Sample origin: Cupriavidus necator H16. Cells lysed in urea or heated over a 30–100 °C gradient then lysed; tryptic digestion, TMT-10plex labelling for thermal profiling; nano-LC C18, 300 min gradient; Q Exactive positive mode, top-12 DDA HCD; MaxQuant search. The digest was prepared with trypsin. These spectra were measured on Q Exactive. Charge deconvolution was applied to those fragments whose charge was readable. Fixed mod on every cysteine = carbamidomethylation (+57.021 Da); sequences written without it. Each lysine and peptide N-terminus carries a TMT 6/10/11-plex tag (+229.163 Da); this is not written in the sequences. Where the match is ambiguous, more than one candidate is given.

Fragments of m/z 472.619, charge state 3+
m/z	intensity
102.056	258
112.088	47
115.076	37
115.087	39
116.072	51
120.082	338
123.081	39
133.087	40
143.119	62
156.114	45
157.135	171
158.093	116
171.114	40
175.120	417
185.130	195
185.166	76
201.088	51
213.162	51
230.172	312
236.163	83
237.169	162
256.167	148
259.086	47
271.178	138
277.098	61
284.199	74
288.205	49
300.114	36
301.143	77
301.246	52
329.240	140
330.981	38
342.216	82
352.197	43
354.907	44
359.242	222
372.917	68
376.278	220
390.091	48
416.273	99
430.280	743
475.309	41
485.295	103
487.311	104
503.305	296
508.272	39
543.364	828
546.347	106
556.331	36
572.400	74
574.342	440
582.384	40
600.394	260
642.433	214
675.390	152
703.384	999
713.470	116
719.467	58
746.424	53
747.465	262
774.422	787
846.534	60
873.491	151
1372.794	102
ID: VSSAEAVLAALR
Confidence in the match: 99%
PTMs: only the fixed ones
Monoisotopic mass: 1414.8347 Da
Bond coverage: 11 of 11
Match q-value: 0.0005
Protein match: Glutathione-dependent peroxiredoxin (H16_A3267, Q0K6N0)
Residues: 156-167
Taxon: Cupriavidus necator
Precursor neutral mass: 1414.835 Da
Order taken from the database: none
Assignments: Imm-E (102.056), Imm-R-17 (112.088), AV-28 internal (143.119), LA-28 internal (157.135), y1-17 (158.093), AV internal (171.114), y1 (175.120), LA internal (185.130), VL-28 internal (185.166), AE internal (201.088), VL internal (213.162), whole tag (230.172), LAA internal (256.167), y2-17 (271.178), AVL internal (284.199), y2 (288.205), a1 (301.246), b1 (329.240), y3-17 (342.216), y3 (359.242), b2 (416.273), y4 (430.280), a3 (475.309), b3-18 (485.295), b3 (503.305), y5 (543.364), a4 (546.347), b4-18 (556.331), b4 (574.342), y6 (642.433), a5 (675.390), b5 (703.384), y7 (713.470), a6 (746.424), b6 (774.422), b7 (873.491)